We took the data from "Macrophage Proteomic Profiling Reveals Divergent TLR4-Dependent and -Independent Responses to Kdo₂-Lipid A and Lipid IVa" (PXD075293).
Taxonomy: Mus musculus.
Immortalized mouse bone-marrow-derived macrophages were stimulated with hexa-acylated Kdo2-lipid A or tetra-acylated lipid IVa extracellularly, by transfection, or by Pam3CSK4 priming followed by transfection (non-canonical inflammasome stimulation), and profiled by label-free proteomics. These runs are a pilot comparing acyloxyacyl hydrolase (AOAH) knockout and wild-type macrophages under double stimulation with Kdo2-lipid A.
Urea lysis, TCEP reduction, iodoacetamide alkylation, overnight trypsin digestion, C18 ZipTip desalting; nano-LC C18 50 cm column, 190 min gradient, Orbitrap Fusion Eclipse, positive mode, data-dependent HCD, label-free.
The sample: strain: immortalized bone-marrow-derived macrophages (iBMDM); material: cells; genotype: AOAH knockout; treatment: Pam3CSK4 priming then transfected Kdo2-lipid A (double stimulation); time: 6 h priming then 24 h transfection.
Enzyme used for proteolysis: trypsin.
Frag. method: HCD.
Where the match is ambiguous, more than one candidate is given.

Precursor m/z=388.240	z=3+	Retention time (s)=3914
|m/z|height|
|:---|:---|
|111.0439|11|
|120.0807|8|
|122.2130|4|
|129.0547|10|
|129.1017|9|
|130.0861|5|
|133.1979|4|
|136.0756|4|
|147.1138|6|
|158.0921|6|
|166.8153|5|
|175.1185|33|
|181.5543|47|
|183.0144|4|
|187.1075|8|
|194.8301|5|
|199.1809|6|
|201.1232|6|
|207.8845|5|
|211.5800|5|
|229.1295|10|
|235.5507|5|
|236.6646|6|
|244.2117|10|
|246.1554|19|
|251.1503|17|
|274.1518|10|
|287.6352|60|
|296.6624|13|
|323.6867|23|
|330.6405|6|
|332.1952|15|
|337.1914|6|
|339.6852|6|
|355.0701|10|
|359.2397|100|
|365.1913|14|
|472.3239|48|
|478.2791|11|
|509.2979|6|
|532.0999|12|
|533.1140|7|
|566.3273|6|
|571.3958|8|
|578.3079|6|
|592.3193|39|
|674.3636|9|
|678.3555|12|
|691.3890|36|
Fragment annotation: 175.1185: y1, 246.1554: y2, 359.2397: y3, 472.3239: y4, 236.6646: y4^2, 571.3958: y5, 251.1503: b2, 365.1913: b3, 478.2791: b4, 592.3193: b5, 296.6624: b5^2, 691.3890: b6, 158.0921: y1-NH3, 229.1295: y2-NH3, 674.3636: b6-NH3, 337.1914: b6-H2O^2
Possible peptides:
1. IHNLNVILAR (0.99)
Modified residues: none | Molecular formula: C52H91N17O13 | Monoisotopic mass: 1161.6982 Da | Intensity explained: 52% | Cleavages seen: 8 of 9 | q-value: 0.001 | From protein: Alpha-2-macroglobulin receptor-associated protein (Lrpap1, P55302) | Species: Mus musculus | Precursor neutral mass: 1161.698 Da | Cleavage: one end was not made by the enzyme